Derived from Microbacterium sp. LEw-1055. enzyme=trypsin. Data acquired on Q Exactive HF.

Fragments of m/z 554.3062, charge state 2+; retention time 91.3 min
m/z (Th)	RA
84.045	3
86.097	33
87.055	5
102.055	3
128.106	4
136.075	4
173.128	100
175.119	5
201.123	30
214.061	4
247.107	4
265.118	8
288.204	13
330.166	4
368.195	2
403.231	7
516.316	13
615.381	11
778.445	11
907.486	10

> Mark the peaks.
{"y2": 288.204, "y3": 403.231, "y4": 516.316, "y5": 615.381, "y6": 778.445, "y7": 907.486, "b2": 201.123, "b3": 330.166, "a2": 173.128, "imm E-H2O": 84.045, "imm L/I": 86.097, "imm E": 102.055, "imm Y": 136.075}

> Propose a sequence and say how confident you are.
* SIEYVLDRL | confident

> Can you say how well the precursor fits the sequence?
m/z calculated: 554.3059. Resulting error: +0.6 ppm.

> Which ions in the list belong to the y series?
y2, y3, y4, y5, y6 and y7.

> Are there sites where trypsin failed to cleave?
1, located after R8.